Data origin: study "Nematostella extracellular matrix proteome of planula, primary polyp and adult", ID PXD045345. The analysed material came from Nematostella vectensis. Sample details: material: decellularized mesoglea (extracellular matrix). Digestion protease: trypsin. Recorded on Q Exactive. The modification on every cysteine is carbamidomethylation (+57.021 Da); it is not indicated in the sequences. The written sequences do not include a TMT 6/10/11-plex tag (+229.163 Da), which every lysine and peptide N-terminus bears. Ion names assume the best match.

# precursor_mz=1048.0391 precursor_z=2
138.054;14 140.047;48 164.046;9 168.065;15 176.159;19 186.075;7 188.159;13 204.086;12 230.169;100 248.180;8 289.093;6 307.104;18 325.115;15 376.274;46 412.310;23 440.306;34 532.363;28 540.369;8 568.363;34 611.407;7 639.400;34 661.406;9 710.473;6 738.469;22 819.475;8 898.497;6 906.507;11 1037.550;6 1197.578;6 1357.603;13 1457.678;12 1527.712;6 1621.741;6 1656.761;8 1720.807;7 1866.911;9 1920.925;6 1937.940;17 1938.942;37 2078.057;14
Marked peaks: 376.274 y1 +K, 532.363 y3 +GV, 661.406 y4 +E, 819.475 y6 +GT, 906.507 y7 +S, 1037.550 y8 +M, 1197.578 y9 +C, 1357.603 y10 +C, 1527.712 y12 +AV, 440.306 b2 +PI, 568.363 b3 +Q, 639.400 b4 +A, 738.469 b5 +V, 898.497 b6 +C, 412.310 a2, 540.369 a3, 611.407 a4, 710.473 a5, 230.169 intact tag
Likeliest peptide: PIQAVCCMSGTEGVK [high]
Mods: only the fixed ones; Elemental formula: C82[13C]8H153N21[15N]2O27S3; Calculated monoisotopic mass: 2094.0677 Da; Precursor error: -2.0 ppm; Intensity explained: 58%; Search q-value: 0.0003; Taxon: Nematostella vectensis; Measured neutral mass: 2094.064 Da; Residues the ladder does not order: P1-I2, G10-T11, G13-V14